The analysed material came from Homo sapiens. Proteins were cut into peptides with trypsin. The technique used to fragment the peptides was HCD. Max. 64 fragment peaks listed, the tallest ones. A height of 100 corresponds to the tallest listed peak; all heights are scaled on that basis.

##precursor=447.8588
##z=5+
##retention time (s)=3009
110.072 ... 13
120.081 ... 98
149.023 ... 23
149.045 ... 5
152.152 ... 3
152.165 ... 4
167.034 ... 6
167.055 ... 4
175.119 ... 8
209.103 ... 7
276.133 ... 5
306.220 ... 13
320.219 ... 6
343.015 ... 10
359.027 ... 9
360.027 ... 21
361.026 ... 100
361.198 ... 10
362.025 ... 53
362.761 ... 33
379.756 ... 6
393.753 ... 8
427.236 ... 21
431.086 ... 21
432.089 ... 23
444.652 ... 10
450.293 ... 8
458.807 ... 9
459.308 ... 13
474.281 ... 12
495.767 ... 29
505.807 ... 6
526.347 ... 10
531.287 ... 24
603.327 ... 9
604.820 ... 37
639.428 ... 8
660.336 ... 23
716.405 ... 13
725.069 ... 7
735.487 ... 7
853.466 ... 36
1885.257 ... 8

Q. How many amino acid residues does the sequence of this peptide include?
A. 17 residues in total.

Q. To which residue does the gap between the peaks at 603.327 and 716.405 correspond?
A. The interval measures 113.078 and matches leucine or isoleucine (L/I), residue mass 113.084.

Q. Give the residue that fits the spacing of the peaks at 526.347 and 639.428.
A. A gap of 113.081 fits leucine or isoleucine (L/I), residue mass 113.084.

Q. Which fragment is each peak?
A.
y1 175.119
y2 361.198
y3 474.281
y4 603.327
y5 716.405
y6 853.466
y6^2 427.236
y7^2 495.767
y8^2 531.287
y9^2 604.820
b4 526.347
b5 639.428
b5^2 320.219
b7^2 450.293
y10-NH3^2 660.336
b6-NH3 735.487
b8-NH3^2 505.807
int(AH) 209.103
int(FQ) 276.133
H immonium 110.072
F immonium 120.081

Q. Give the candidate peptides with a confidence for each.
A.
  KRQLLLFQFAHHLELWR, high, 99%

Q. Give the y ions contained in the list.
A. y1, y2, y3, y4, y5, y6, y7, y8 and y9.

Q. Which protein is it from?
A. U3 small nucleolar RNA-associated protein 4 homolog (UTP4, Q969X6), residues 343 to 359.